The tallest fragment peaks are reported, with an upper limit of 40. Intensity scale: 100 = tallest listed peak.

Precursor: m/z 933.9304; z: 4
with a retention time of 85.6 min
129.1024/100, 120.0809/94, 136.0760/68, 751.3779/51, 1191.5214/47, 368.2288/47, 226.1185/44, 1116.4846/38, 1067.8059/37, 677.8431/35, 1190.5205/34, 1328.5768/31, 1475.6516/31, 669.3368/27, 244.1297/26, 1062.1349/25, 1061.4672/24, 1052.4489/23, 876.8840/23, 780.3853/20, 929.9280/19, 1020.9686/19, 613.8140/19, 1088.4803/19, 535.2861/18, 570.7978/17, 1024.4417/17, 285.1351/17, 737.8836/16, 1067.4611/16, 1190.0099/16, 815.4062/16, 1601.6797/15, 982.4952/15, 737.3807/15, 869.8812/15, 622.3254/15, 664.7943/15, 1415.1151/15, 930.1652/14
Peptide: DKKYQNKYASQFGAGSSYAYFHDEDESTFHLV
Confidence: strong
PTMs: none; Explained intensity: 60%; Bonds covered: 10 of 31; Protein's organism: Trichoplusia ni
Ion assignments:
129.1024/100 [unassigned], 120.0809/94 [imm F], 136.0760/68 [imm Y], 751.3779/51 [b12(2+)], 1191.5214/47 [y10], 368.2288/47 [y3], 226.1185/44 [b2-H2O], 1116.4846/38 [y20(2+)], 1067.8059/37 [unassigned], 677.8431/35 [b11(2+)], 1190.5205/34 [y21(2+) 13C], 1328.5768/31 [y11], 1475.6516/31 [y12], 669.3368/27 [b11-NH3(2+)], 244.1297/26 [b2], 1062.1349/25 [unassigned], 1061.4672/24 [unassigned], 1052.4489/23 [y18(2+)], 876.8840/23 [unassigned], 780.3853/20 [unassigned], 929.9280/19 [unassigned], 1020.9686/19 [unassigned], 613.8140/19 [b10(2+)], 1088.4803/19 [unassigned], 535.2861/18 [b4], 570.7978/17 [unassigned], 1024.4417/17 [unassigned], 285.1351/17 [FH internal], 737.8836/16 [unassigned], 1067.4611/16 [unassigned], 1190.0099/16 [y21(2+)], 815.4062/16 [b14(2+)], 1601.6797/15 [unassigned], 982.4952/15 [unassigned], 737.3807/15 [unassigned], 869.8812/15 [unassigned], 622.3254/15 [unassigned], 664.7943/15 [y11(2+)], 1415.1151/15 [unassigned], 930.1652/14 [unassigned]

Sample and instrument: Biological source: Trichoplusia ni. Sample conditions: strain: High Five cells; material: purified recombinant human UBR4/KCMF1/CALM1 complex with copurified insect proteins; extract: HisTrap affinity and size-exclusion purification. For digestion, Asp-N was used. Spectra from Orbitrap Exploris 480, fragmentation method HCD.